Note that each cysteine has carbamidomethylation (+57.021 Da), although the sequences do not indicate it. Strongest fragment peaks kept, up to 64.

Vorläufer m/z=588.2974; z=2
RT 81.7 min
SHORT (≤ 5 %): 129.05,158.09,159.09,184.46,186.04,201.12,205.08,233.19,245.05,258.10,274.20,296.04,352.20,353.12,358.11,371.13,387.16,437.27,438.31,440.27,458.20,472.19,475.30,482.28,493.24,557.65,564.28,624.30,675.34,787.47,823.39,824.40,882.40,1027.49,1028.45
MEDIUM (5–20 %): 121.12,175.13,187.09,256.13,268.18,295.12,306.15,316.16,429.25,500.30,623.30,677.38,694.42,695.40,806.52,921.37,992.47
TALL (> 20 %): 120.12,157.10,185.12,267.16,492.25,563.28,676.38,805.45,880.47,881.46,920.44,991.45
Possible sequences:
1. AIADELAWMR (99%)
Precursor mass error: -0.2 ppm | Matched intensity: 59% | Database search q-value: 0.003 | From protein: Energy-dependent translational throttle protein EttA (ettA, A0A147J373) | Residues: 272-281 | Residues the ladder does not order: A1-I2
Matched peaks:
| m/z | ion |
|---|---|
| 175.13 | y1 +R |
| 306.15 | y2 +M |
| 492.25 | y3 +W |
| 563.28 | y4 +A |
| 676.38 | y5 +L |
| 805.45 | y6 +E |
| 920.44 | y7 +D |
| 991.45 | y8 +A |
| 185.12 | b2 +AI |
| 256.13 | b3 +A |
| 371.13 | b4 +D |
| 500.30 | b5 +E |
| 475.30 | y3-NH3 |
| 787.47 | y6-H2O |
| 482.28 | b5-H2O |
| 157.10 | a2 |
| 159.09 | imm(W) |
| 493.24 | y3 iso1 |
| 564.28 | y4 iso1 |
| 677.38 | y5 iso1 |
| 806.52 | y6 iso1 |
| 921.37 | y7 iso1 |
| 992.47 | y8 iso1 |

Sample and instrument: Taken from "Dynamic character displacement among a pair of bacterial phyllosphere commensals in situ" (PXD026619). The study's record names Rhizobium sp. Leaf68 and Sphingomonas sp. Leaf257. Protein digestion was performed with trypsin. MS2 spectra: HCD, acquired on Orbitrap Fusion. Fragment tolerance: 0.5 m/z.